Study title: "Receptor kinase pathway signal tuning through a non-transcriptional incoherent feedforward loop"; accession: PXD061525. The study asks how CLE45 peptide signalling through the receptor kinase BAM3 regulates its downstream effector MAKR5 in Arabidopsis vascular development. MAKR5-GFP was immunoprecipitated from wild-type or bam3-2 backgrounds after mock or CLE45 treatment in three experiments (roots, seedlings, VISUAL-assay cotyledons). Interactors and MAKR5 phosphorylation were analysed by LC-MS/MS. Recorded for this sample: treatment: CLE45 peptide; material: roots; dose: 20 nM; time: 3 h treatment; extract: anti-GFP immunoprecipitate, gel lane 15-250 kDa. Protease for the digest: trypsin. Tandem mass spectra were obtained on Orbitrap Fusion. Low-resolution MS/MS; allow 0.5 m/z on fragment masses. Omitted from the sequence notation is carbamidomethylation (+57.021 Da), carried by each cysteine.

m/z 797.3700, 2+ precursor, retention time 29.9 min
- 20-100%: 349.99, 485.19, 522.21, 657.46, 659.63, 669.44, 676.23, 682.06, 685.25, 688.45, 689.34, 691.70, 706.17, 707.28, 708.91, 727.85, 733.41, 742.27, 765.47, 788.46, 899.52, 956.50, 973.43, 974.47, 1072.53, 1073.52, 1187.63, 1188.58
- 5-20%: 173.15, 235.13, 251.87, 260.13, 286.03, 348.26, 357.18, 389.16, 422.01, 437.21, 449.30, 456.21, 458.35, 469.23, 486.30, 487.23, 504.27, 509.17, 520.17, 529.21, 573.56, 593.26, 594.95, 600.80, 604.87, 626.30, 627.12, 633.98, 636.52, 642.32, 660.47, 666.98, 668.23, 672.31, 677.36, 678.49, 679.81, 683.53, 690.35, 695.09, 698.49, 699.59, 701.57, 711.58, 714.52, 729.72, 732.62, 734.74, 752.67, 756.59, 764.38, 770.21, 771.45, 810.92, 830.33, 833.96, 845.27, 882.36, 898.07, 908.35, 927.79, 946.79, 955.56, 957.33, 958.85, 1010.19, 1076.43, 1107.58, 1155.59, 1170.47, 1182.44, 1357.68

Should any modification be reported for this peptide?
Yes, it has oxidation on M4.

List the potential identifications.
TASM(+15.99)DVGQVGFHNSK
P(correct): 99%

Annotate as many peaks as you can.
b2	173.15
b3	260.13
y3	348.26
b4-H2O	389.16
y4	485.19
y4 isotope	486.30
b5-H2O	504.27
b5	522.21
a6	593.26
y6	689.34
y6 isotope	690.35
y13++	711.58
y9	973.43
y9 isotope	974.47
y10	1072.53
y10 isotope	1073.52
y11	1187.63
y11 isotope	1188.58